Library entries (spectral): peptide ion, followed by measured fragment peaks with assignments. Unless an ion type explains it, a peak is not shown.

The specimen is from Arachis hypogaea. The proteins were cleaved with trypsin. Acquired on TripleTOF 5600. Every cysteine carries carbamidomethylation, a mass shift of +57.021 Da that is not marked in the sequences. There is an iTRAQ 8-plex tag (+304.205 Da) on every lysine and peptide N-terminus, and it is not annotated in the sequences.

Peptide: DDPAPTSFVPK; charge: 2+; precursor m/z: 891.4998
1781.974   100 = precursor
535.262   47 = b2
548.360   33 = y2
420.243   21 = b1
1234.602   21 = b9
1247.719   19 = y9
703.349   13 = b4
451.323   10 = y1
1117.524   9 = b8-18
1135.562   8 = b8
882.487   8 = precursor-18^2
1079.616   7 = y7
305.212   5 = tag ion
685.328   5 = b4-18
1107.556   5 = a8
1216.624   5 = b9-18
647.437   4 = y3
530.354   3 = y2-18
Probability correct: 0.99

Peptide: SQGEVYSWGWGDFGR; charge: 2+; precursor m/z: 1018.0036
379.207   100 = y3
1008.975   47 = precursor-18^2
1067.456   37 = y9
794.370   33 = y7
1230.545   32 = y10
392.243   30 = b1
980.424   28 = y8
1329.608   25 = y11
520.304   24 = b2
1241.608   19 = b8
1223.606   19 = b8-18
968.505   16 = b6
175.121   16 = y1
159.094   16 = W immonium
502.290   16 = b2-18
136.077   14 = Y immonium
1009.463   13 = precursor-17^2
805.431   13 = b5
492.309   12 = a2
Probability correct: 0.99

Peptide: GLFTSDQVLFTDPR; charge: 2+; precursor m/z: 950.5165
272.171   100 = y2
362.232   9 = b1
475.311   8 = b2
175.117   7 = y1
622.382   7 = b3
925.510   4 = b6
255.143   4 = y2-17
447.320   4 = a2
1053.554   3 = b7
254.161   3 = y2-18
975.532   3 = y8
1152.626   2 = b8
1265.711   2 = b9
305.211   2 = tag ion
723.430   2 = b4
1425.698   2 = y12
635.318   2 = y5
1177.578   2 = y10
158.091   1 = y1-17
594.389   1 = a3
Probability correct: 0.99

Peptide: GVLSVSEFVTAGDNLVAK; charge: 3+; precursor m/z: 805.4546
976.555   100 = b7
1123.618   80 = b8
574.392   65 = b3
522.345   65 = y2
451.318   61 = y1
621.433   36 = y3
362.233   36 = b1
1020.608   31 = y7
760.499   31 = b5
847.529   24 = b6
461.310   23 = b2
1222.710   23 = b9
661.433   21 = b4
742.488   20 = b5-18
958.543   20 = b7-18
1091.620   19 = y8
829.529   18 = b6-18
Probability correct: 0.99

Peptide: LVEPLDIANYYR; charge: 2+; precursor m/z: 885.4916
418.289   100 = b1
799.409   78 = y6
1253.635   63 = y10
646.396   60 = b3
1352.696   60 = y11
175.122   59 = y1
1124.563   59 = y9
517.375   43 = b2
971.577   43 = b6
390.297   35 = a1
326.169   33 = VEP internal
136.078   32 = Y immonium
439.253   23 = VEPL internal
338.180   19 = y2
Probability correct: 0.99